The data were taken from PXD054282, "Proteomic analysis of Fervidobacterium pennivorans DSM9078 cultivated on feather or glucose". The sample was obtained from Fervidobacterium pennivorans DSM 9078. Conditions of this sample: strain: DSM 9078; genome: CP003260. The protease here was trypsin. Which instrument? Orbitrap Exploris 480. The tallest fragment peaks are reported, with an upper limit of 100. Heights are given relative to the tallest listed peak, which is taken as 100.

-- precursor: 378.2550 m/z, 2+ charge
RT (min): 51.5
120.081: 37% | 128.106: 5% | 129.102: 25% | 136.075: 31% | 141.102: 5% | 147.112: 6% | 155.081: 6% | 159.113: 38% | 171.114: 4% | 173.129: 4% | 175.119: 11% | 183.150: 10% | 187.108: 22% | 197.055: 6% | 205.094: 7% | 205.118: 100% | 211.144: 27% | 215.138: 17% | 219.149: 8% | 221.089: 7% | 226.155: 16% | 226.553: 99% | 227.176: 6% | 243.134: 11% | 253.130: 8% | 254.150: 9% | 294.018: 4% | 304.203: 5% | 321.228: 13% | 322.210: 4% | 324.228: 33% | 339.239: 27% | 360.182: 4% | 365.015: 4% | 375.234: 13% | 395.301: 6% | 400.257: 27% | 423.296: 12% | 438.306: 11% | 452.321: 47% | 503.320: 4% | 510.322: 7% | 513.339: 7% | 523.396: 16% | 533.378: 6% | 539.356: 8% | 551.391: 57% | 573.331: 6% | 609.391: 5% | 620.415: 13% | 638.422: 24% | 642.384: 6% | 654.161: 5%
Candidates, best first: {"KPLLVSV": "95%"}
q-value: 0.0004 | Protein: Pyruvate, phosphate dikinase (Ferpe_0884, H9UBV4) | Observed mass: 754.495 Da | Cleavage: one end was not made by the enzyme | Residues the ladder does not order: K1-P2
Labelled peaks: y2 (205.118) | b2 (226.155) | b3 (339.239) | b4 (452.321) | b5 (551.391) | b6 (638.422) | y2-H2O (187.108) | y6-H2O (609.391) | b3-H2O (321.228) | b3-NH3 (322.210) | b5-H2O (533.378) | b6-H2O (620.415) | a5 (523.396) | internal PLL (324.228) | internal PLLV (423.296)